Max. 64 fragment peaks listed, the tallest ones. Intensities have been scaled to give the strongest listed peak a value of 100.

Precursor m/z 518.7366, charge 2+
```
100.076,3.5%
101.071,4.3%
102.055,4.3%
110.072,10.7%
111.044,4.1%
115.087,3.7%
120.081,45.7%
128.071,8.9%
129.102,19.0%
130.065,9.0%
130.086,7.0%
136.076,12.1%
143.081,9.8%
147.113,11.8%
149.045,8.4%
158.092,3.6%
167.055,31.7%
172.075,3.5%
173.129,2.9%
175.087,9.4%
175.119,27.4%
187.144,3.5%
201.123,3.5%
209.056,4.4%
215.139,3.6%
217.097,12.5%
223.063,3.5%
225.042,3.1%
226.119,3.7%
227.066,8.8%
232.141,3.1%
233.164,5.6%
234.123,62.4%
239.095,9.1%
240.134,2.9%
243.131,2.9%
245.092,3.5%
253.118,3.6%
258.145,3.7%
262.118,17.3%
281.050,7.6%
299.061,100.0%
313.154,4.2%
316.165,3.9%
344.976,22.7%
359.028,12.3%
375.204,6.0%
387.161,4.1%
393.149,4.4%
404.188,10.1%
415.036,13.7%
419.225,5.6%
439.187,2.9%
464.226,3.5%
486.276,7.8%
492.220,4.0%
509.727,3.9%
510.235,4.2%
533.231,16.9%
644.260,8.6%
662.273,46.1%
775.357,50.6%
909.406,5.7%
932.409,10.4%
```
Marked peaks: 175.119 is y1 | 404.188 is y3 | 533.231 is y4 | 662.273 is y5 | 775.357 is y6 | 262.118 is b2 | 375.204 is b3 | 158.092 is y1-NH3 | 387.161 is y3-NH3 | 644.260 is y5-H2O | 245.092 is b2-NH3 | 234.123 is a2 | 509.727 is precursor-H2O(2+) | 102.055 is imm E | 120.081 is imm F
Possible sequences:
1. NFIEENDR (prob. 99%)
Modified residues: none | Elemental formula: C43H65N13O17 | Calculated mass: 1035.4621 Da | Bonds covered: 5 of 7 | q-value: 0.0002 | Neutral mass: 1035.459 Da | Residues the ladder does not order: N1-F2, N6-D7

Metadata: The biological material was derived from Drosophila melanogaster. Cleaved with trypsin. Peptides were fragmented with HCD and the spectra were recorded on Q Exactive.